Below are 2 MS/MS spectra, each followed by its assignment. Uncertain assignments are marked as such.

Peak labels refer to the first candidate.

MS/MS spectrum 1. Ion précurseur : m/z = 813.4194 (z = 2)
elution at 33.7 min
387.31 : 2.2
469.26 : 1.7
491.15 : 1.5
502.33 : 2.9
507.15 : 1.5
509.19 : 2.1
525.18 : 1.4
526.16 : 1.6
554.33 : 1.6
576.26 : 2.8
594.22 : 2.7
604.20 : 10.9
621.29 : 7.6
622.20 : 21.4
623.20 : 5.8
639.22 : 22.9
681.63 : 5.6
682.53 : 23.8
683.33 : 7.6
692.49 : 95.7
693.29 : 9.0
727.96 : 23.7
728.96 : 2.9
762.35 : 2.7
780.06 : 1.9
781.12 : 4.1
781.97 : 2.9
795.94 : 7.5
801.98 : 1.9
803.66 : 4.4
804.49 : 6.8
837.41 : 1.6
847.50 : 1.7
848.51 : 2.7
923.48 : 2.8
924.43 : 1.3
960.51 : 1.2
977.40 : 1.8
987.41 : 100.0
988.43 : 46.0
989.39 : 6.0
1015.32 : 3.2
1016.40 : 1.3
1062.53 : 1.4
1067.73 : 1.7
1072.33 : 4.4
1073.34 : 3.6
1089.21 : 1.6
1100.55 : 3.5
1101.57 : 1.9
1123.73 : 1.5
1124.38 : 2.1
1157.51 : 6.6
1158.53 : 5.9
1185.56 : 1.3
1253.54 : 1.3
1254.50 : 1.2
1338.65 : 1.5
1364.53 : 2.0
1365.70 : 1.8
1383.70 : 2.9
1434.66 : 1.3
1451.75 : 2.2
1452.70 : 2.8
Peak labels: y8+ at 987.41, y12++ at 692.49, y8+ isotope at 988.43, y13++ at 727.96, b7+ at 639.22, b7-NH3+ at 622.20, b7-H2O+ at 621.29, precursor-H2O++ at 804.49, y10+ at 1157.51, y10+ isotope at 1158.53, b7-NH3+ isotope at 623.20, y9+ at 1100.55, y4+ at 502.33, y12+ at 1383.70, y6+ at 762.35, y3+ at 387.31, b14+ at 1451.75, b11+ at 1124.38, b6-NH3+ at 509.19, y9+ isotope at 1101.57
Candidate: GNAPEGLPQLM(ox)DVLR
Assignment confidence: 0.99
Elemental formula: C69H116N20O23S
Theoretical neutral mass: 1624.8243 Da
Error: -0.0 ppm
Explained intensity: 71%

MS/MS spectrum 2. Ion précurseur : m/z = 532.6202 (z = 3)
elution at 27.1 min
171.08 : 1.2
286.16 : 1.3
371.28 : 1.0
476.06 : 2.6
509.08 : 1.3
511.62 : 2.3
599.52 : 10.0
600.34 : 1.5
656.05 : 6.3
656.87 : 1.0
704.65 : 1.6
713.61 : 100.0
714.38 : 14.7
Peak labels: y12++ at 713.61, y10++ at 599.52, y11++ at 656.05, y12+++ at 476.06, b3+ at 286.16, b2+ at 171.08
Candidate: AVDLPHM(ox)DIEALKK
Assignment confidence: 0.60

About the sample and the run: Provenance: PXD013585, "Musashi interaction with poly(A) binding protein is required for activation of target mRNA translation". Organism: Xenopus laevis. Digestion protease: trypsin. Acquired on LTQ Orbitrap Velos. Fragment m/z values are accurate only to about 0.5.